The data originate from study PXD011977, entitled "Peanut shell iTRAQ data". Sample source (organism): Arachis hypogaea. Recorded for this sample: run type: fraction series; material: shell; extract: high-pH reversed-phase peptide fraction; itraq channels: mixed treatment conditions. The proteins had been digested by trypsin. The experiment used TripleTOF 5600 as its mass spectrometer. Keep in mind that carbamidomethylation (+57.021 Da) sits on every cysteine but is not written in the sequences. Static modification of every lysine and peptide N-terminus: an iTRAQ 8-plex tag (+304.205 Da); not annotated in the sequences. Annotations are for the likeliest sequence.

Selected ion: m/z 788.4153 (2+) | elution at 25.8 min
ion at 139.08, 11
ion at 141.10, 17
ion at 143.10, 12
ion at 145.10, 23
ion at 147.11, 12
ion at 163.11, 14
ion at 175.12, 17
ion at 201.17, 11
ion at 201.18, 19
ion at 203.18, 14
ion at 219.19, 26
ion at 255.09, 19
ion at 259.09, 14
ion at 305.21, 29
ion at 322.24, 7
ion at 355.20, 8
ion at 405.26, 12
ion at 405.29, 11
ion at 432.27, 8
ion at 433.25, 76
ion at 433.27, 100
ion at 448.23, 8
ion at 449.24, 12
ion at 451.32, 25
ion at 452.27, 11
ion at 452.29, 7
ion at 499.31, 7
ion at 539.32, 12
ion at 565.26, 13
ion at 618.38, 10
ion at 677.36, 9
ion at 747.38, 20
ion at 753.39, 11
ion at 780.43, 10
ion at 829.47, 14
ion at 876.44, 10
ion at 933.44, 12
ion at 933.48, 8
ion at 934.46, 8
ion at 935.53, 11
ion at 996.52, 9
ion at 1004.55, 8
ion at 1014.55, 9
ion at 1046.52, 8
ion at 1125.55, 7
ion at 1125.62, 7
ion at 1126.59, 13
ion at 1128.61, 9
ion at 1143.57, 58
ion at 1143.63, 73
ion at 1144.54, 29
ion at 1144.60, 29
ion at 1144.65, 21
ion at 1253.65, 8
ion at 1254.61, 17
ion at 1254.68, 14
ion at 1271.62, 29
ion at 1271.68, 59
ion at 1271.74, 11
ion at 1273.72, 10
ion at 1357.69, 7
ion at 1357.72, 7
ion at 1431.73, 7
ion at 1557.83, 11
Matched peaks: 175.12 = y1, 305.21 = whole tag, 433.27 = b1, 448.23 = y3, 747.38 = y6, 829.47 = b5, 876.44 = y7, 933.44 = y8, 1046.52 = y9, 1125.55 = y10-H2O, 1128.61 = b8, 1143.57 = y10
Ranking:
- QPLGEGLESWR, firm
Chemical formula: C63[13C]7H110N19[15N]O21 | Theoretical neutral mass: 1574.8360 Da | Error: -12.6 ppm | Bonds covered: 7 of 10 | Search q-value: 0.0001 | Order not fixed by the main ion series: G6-E8, S9-W10